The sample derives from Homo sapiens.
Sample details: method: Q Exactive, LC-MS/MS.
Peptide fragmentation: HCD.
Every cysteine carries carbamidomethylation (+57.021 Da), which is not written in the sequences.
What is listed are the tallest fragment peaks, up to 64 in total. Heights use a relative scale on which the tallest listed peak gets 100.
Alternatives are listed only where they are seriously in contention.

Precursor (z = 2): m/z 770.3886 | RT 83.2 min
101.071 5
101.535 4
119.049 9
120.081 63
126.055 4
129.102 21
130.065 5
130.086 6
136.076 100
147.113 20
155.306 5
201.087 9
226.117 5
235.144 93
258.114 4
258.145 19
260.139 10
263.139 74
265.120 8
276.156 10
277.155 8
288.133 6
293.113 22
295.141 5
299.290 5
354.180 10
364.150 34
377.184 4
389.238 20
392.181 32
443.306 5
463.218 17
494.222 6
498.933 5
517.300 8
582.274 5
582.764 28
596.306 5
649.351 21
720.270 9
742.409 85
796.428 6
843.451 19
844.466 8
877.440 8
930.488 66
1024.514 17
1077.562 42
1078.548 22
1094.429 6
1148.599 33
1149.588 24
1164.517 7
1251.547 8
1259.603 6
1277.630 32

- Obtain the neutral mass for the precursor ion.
  1538.763 Da, where the mass equals 2 times (m/z − 1.00728).

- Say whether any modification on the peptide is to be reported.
  No, none to report.

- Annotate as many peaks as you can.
  147.113 [y1+] | 276.156 [y2+] | 389.238 [y3+] | 517.300 [y4+] | 742.409 [y6+] | 843.451 [y7+] | 930.488 [y8+] | 1077.562 [y9+] | 1148.599 [y10+] | 1277.630 [y11+] | 263.139 [b2+] | 392.181 [b3+] | 463.218 [b4+] | 129.102 [y1-H2O+] | 130.086 [y1-NH3+] | 258.145 [y2-H2O+] | 235.144 [a2+] | 201.087 [internal EA] | 226.117 [internal PQ] | 265.120 [internal YE-CO] | 293.113 [internal YE] | 354.180 [internal PQQ] | 364.150 [internal YEA] | 596.306 [internal PQQLE] | 101.071 [imm Q] | 120.081 [imm F] | 136.076 [imm Y]

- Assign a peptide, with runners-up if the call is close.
  * VYEAFSTPQQLEK (99%)

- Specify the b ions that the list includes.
  b2, b3 and b4.

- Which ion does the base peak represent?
  The peak at m/z 136.076 is imm Y: the immonium ion of tyrosine.